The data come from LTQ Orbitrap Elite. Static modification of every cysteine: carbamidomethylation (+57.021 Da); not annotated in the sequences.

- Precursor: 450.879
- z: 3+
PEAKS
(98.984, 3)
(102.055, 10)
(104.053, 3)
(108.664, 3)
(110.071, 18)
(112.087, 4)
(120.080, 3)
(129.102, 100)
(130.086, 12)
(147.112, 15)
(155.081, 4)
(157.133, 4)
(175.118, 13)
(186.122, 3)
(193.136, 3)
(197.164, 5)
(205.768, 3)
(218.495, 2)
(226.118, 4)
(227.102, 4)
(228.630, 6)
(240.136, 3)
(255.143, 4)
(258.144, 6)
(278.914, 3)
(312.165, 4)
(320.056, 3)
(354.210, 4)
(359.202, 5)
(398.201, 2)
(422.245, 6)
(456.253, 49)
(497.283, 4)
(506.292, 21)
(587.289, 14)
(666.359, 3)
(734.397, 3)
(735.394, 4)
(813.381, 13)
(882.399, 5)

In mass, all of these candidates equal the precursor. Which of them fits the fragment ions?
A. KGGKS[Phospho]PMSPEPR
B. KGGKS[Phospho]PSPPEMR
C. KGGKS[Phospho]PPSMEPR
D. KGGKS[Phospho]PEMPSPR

Which one? D, KGGKS[Phospho]PEMPSPR.

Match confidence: very strong, 99%
Matched peaks:
102.055 → E immonium
104.053 → M immonium
112.087 → R-NH3 immonium
175.118 → y1
186.122 → b2
226.118 → b3-NH3
228.630 → y4(2+)
255.143 → y2-NH3
354.210 → b4-NH3
359.202 → y3
456.253 → y4
587.289 → y5
666.359 → b7-H3PO4
813.381 → y7
882.399 → y8-H3PO4